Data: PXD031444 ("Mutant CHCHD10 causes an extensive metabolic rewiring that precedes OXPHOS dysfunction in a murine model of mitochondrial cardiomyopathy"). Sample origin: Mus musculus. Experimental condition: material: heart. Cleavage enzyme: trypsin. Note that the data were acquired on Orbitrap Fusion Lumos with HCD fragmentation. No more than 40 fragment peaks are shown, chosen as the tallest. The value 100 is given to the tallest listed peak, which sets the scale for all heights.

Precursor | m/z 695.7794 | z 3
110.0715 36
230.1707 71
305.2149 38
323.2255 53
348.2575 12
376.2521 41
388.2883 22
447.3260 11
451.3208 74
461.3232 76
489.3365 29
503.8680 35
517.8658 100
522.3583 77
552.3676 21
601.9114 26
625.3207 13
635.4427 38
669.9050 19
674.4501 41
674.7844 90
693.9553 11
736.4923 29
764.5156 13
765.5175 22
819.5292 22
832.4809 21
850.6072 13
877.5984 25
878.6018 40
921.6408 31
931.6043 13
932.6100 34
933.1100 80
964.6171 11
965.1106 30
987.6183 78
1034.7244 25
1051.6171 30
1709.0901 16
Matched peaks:
451.3208 y1 +K(tmtpro)
522.3583 y2 +A
635.4427 y3 +I
736.4923 y4 +T
1051.6171 y7 +PAM(ox)
376.2521 b1 +(tmtpro)-A
489.3365 b2 +L
921.6408 b3 +K(tmtpro)
461.3232 b3++
1034.7244 b4 +I
517.8658 b4++
601.9114 b6++ +PA
819.5292 y5-CH4SO
987.6183 y7-CH4SO
348.2575 a1
674.4501 prec-CH4SO+++
305.2149 tag ion
674.7844 prec-CH4SO+++ iso1
Best match: (tmtpro)-ALK(tmtpro)IPAM(ox)TIAK(tmtpro), 99%
PTMs: a TMTpro tag on the N-terminus, a TMTpro tag on K3, oxidation on M7 and a TMTpro tag on K11; Calculated mass: 2084.3213 Da; Precursor error: -2.4 ppm; Intensity explained: 58%; Bond coverage: 9 of 10; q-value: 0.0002; Protein's organism: Mus musculus; Neutral mass: 2084.316 Da